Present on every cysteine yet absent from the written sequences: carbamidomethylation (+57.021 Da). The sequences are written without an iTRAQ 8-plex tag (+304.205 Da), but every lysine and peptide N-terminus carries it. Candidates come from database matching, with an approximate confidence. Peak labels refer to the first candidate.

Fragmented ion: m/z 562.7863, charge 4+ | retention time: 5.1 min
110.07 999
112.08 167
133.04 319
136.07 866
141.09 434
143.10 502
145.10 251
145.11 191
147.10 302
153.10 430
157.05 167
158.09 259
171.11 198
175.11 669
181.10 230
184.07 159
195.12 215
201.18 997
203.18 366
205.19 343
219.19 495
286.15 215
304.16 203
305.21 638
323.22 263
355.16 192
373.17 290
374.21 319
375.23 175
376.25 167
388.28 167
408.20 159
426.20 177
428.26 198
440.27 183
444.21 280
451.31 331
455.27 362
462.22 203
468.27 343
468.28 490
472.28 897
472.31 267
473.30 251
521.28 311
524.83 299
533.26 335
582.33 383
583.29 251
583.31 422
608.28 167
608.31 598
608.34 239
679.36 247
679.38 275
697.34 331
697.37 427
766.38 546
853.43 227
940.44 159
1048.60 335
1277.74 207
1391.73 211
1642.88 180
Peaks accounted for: a1 (440.27); y4-NH3 (455.27); b1 (468.28); y4 (472.28); y7^2 (524.83); y8^2 (582.33); b2 (583.31); b3 (697.34); y10 (1391.73)
Candidate: YDNCNNDGSKPTVR 99%
Molecular formula: C79[13C]14H150N28[15N]2O32S | Error: -0.1 ppm | Matched intensity: 17% | Bond coverage: 7 of 13 | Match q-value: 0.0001 | Precursor neutral mass: 2247.116 Da | Residues whose order the peaks leave open: G8-K10, P11-R14

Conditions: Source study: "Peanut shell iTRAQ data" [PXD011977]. Sample species: Arachis hypogaea. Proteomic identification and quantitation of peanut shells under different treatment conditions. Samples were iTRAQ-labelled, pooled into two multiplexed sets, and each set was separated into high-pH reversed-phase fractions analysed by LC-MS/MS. Experimental condition: run type: fraction series; material: shell; extract: high-pH reversed-phase peptide fraction; itraq channels: mixed treatment conditions. The protein sample was treated with trypsin for digestion. Spectra from TripleTOF 5600.